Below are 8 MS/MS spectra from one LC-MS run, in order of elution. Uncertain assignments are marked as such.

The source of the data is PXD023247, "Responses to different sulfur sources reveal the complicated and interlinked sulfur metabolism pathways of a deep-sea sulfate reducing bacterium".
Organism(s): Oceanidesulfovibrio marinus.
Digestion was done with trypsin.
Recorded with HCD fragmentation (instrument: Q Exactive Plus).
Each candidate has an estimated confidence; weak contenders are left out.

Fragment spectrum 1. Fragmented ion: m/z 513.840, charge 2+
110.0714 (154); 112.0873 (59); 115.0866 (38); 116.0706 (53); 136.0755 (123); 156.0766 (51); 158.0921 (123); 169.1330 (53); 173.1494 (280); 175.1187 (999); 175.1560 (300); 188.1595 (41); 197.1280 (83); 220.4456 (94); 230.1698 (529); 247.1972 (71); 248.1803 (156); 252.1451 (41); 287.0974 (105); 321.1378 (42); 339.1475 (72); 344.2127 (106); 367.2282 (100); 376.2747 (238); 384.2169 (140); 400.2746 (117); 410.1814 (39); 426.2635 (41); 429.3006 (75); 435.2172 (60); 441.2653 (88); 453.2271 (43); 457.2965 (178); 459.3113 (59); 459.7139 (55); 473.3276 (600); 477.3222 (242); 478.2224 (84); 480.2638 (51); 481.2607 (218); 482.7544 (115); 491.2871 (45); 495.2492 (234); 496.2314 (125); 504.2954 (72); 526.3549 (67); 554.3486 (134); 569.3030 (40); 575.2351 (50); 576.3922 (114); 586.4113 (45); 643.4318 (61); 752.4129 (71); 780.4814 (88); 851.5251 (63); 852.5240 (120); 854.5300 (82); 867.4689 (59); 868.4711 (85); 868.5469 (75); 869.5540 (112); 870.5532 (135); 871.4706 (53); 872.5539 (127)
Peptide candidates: unassigned

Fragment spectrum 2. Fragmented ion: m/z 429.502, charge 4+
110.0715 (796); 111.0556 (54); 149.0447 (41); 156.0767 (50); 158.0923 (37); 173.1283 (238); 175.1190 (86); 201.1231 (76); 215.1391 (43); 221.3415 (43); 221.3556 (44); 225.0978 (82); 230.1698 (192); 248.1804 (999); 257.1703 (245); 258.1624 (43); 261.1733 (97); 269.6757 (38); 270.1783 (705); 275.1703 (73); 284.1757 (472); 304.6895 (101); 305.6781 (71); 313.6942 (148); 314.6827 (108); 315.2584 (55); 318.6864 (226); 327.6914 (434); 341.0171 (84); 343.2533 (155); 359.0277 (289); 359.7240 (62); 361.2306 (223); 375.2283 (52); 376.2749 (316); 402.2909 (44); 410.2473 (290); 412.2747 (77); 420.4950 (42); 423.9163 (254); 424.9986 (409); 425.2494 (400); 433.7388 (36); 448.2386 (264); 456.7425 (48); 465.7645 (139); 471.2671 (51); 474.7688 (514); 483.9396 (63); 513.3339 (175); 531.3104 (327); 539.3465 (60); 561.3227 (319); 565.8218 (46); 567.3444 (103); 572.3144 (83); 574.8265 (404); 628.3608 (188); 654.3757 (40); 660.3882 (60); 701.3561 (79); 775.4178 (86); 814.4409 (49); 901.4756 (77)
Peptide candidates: unidentified

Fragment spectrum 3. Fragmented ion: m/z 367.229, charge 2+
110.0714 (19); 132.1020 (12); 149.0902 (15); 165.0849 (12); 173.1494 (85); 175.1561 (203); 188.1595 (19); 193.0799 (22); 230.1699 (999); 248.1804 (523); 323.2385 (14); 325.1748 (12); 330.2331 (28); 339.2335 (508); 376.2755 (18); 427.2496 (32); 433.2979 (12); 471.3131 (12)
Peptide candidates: not identified

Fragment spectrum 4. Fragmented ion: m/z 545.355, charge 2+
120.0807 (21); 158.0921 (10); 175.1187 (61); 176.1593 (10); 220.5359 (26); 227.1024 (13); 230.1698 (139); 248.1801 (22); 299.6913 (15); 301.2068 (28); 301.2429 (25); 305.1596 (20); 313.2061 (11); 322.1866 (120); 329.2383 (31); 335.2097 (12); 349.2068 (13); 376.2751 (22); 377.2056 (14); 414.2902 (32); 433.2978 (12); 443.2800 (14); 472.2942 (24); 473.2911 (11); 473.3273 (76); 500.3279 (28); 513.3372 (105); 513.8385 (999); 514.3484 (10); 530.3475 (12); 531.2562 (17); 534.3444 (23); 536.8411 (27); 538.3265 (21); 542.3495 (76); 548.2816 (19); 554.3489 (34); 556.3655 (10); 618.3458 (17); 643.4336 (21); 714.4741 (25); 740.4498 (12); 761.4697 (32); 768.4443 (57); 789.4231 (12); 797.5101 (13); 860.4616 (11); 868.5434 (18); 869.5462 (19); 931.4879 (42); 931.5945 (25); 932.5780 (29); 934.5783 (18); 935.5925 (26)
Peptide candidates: none found

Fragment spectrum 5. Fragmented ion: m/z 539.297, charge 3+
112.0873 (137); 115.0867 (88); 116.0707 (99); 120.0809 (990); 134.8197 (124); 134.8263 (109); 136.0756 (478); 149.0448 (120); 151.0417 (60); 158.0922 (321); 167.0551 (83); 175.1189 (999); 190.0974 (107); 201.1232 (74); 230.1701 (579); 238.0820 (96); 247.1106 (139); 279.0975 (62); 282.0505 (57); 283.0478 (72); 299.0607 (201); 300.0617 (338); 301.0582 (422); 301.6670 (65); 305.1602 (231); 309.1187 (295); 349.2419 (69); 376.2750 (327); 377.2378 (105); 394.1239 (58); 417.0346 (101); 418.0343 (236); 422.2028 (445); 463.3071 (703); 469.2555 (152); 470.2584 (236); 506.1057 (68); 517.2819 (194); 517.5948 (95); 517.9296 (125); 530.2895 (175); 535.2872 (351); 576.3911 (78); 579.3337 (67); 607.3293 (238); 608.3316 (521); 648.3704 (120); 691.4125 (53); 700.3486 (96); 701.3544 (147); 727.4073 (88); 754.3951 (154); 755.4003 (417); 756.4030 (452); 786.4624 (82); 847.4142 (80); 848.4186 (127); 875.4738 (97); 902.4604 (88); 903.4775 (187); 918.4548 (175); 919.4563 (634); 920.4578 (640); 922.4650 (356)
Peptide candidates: no confident match

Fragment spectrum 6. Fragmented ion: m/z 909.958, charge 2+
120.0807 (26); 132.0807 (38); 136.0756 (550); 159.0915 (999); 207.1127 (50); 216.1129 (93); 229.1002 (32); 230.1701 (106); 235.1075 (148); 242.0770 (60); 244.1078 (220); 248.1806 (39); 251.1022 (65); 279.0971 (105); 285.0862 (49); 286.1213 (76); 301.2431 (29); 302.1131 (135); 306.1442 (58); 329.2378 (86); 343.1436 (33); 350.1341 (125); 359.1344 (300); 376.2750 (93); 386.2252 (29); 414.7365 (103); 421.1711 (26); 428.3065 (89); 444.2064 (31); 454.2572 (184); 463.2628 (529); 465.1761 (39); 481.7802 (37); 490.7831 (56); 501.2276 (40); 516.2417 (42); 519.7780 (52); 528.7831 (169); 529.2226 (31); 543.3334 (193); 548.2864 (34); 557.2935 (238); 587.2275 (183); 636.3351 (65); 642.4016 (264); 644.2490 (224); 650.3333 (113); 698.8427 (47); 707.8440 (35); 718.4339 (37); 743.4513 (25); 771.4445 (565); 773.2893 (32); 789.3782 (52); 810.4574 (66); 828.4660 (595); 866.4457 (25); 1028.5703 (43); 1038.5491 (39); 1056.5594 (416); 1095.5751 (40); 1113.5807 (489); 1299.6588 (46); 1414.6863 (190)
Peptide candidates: none found

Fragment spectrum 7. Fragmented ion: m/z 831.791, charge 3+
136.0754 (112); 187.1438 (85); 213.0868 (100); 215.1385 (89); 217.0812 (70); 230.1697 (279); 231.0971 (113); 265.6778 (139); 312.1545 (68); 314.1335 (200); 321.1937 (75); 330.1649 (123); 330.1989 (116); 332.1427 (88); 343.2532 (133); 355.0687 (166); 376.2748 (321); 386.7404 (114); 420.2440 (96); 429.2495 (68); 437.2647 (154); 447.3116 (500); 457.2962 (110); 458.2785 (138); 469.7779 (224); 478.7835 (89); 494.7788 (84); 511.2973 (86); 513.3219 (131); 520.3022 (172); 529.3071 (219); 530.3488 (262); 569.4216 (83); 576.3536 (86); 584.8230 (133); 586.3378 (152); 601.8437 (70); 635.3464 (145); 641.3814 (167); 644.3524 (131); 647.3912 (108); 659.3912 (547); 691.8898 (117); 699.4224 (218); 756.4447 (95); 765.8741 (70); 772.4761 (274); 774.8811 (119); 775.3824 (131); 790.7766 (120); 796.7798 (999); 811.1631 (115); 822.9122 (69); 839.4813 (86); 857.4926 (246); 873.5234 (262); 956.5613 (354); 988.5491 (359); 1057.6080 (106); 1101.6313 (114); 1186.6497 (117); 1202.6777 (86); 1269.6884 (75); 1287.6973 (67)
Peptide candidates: none found

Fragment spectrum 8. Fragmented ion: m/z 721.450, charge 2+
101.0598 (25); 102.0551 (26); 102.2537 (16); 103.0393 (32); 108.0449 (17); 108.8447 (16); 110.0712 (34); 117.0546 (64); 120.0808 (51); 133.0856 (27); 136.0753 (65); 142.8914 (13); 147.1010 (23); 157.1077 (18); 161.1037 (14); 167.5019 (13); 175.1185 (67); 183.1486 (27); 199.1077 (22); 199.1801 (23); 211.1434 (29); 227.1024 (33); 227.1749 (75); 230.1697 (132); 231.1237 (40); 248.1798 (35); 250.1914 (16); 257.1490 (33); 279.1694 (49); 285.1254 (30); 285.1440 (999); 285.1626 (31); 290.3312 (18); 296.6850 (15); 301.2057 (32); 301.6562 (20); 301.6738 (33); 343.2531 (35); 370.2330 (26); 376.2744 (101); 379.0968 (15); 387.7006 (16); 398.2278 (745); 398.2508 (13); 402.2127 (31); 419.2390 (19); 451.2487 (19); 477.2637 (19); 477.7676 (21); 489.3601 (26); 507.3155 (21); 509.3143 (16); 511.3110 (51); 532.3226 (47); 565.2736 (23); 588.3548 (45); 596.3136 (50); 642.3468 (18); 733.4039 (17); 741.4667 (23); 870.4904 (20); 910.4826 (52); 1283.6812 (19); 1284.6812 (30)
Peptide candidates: no reliable match